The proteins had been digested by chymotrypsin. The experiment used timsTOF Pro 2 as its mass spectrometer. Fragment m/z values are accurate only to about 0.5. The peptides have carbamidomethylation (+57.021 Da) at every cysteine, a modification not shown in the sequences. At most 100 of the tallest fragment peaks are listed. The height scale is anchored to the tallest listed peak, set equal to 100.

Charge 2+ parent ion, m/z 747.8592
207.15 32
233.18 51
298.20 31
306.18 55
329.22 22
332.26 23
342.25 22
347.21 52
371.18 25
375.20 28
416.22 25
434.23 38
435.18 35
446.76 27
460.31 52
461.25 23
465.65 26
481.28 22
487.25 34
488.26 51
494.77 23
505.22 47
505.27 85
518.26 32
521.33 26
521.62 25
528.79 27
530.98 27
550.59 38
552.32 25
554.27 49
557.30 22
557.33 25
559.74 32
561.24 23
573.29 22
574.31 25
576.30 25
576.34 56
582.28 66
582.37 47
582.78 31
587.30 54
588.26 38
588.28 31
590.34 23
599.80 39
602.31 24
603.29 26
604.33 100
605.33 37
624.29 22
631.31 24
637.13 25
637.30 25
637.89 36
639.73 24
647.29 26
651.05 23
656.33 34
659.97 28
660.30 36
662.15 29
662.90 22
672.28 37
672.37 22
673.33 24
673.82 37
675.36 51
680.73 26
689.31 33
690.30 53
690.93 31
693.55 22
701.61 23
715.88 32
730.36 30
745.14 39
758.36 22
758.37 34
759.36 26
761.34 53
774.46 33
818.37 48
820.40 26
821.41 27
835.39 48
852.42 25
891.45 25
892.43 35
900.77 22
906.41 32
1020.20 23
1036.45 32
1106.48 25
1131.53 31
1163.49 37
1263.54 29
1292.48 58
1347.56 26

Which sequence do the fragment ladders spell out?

The precursor appears at m/z 747.8592 with charge 2+; its neutral mass is 1493.704 Da.

y ladder, starting at 19.018 for water plus a proton, read from the C-terminus:
y2 233.18: +214.16 = possibly D + V, or L/I + T
y3 332.26: +99.08 = V
y 460.31: +128.05 = possibly K/Q, or A + G
y 660.30: +199.99 = possibly A + E, or L/I + S, or T + V
y 820.40: +160.10 = C(+57.02)
y 891.45: +71.05 = A
Last y ion to whole peptide (MH+): 603.26 = residues not identified by this step

b series, N-terminal end first, starting from the mass of a proton (1.007):
b 306.18: +305.17 = residues not identified by this step
b 434.23: +128.05 = K/Q
b 505.27: +71.04 = A
b 604.33: +99.06 = V
b 675.36: +71.03 = A
b 835.39: +160.03 = C(+57.02)
b 906.41: +71.02 = A
b 1106.48: +200.07 = possibly A + E, or L/I + S, or T + V
b 1163.49: +57.01 = G
Delta mass, final b ion to full peptide (MH+ minus water): 313.21 = residues not identified by this step

From b 906.41, y 460.31 and the neutral mass: 129.00 = E
From b 1106.48, y 460.31 and the neutral mass: 71.07 = A

Combined: {305.17}(K/Q)AVACAEAGV{214.16}. These steps give only the mass of each gap.

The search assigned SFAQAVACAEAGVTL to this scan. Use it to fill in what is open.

Gap 305.17 -> SFA (305.138)
Gap 214.16 -> TL (214.132)
The whole peptide comes to 1493.718 Da, against 1493.704 measured.

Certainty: 0.90
Ions assigned: 233.18 -> y2, 332.26 -> y3, 460.31 -> y5, 660.30 -> y7, 820.40 -> y8, 891.45 -> y9, 306.18 -> b3, 434.23 -> b4, 505.27 -> b5, 604.33 -> b6, 675.36 -> b7, 835.39 -> b8, 906.41 -> b9, 1106.48 -> b11, 1163.49 -> b12, 416.22 -> b4-H2O, 487.25 -> b5-H2O, 488.26 -> b5-NH3, 587.30 -> b6-NH3, 207.15 -> a2, 576.30 -> a6, 605.33 -> b6 13C